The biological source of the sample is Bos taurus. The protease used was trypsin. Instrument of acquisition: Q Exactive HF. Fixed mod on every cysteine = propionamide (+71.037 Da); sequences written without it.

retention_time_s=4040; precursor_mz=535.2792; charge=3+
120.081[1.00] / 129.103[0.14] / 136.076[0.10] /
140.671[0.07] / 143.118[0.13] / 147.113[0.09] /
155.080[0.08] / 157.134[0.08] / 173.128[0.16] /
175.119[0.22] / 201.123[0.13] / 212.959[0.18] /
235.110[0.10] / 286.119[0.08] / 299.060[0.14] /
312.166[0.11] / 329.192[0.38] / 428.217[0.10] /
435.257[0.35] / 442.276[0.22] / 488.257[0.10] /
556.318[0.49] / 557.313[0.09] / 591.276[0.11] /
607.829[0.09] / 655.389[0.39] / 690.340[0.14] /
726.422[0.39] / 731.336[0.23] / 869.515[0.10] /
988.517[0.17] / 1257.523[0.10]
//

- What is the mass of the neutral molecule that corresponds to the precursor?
  It is 1602.816 Da, since (m/z − 1.00728) × 3 gives that value.

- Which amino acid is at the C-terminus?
  The residue is arginine (R).

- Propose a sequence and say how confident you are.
  MTALAQDFAVNLGPR
P(correct): 0.99

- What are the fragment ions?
  120.081: imm F | 155.080: int(GP) | 175.119: y1 | 286.119: b3-H2O | 312.166: y3-NH3 | 329.192: y3 | 442.276: y4 | 488.257: b5 | 556.318: y5 | 655.389: y6 | 726.422: y7 | 731.336: b7 | 988.517: y9